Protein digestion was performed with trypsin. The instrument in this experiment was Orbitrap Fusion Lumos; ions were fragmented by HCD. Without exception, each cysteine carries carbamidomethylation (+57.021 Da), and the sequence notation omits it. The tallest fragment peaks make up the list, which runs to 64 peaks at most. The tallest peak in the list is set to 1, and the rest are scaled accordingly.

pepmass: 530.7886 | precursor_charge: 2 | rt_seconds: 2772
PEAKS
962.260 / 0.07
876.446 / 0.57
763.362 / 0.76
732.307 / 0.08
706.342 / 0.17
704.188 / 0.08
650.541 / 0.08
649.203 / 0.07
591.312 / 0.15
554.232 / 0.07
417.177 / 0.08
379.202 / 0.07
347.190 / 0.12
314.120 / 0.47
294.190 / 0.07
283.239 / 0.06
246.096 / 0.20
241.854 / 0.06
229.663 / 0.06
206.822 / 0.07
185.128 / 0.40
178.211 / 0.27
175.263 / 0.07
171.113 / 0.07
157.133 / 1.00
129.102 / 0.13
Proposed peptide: ALLGDMLAEK
P(correct): 99%
Error: -0.7 ppm; Share of listed intensity explained: 65%; Bonds covered: 5 of 9; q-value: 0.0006; Order not fixed by the main ion series: A1-L2, M6-L7, A8-K10
What each peak is: y_1-H2O = 129.102, a_2 = 157.133, LG internal = 171.113, b_2 = 185.128, y_3 = 347.190, LGDM internal = 417.177, y_5 = 591.312, y_6 = 706.342, y_7 = 763.362, y_8 = 876.446